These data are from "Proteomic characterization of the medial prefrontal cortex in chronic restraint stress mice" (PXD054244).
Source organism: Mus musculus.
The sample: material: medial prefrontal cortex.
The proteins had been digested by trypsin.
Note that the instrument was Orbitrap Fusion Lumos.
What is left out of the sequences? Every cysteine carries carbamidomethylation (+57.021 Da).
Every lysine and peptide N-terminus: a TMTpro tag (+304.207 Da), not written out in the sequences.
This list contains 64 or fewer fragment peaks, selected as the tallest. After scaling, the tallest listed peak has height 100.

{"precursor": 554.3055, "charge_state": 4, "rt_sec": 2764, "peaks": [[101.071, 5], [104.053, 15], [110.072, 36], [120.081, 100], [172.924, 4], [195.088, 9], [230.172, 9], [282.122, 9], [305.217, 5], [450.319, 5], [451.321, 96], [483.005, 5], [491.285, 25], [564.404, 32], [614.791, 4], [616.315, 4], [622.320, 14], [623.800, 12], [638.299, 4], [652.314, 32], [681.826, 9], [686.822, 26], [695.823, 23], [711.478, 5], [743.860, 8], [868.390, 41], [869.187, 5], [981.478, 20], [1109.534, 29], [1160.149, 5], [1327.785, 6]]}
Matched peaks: 451.321 -> y1, 564.404 -> y2, 711.478 -> y3, 491.285 -> b2, 622.320 -> b3, 868.390 -> b5, 981.478 -> b6, 1109.534 -> b7, 623.800 -> b8++, 652.314 -> b9++, 695.823 -> b10++, 614.791 -> b8-H2O++, 686.822 -> b10-H2O++, 743.860 -> b11-NH3++, 195.088 -> internal-HG, 282.122 -> internal-HGS, 101.071 -> Imm-Q, 104.053 -> Imm-M, 110.072 -> Imm-H, 120.081 -> Imm-F, 305.217 -> intact tag
Putative peptide: GEMMDLQHGSLFLK [secure, 99%]
Monoisotopic mass: 2213.1834 Da | Matched intensity: 91% | Bond coverage: 11 of 13 | From protein: L-lactate dehydrogenase A chain (Ldha, P06151) | Position in protein: 60-73 | Organism: Mus musculus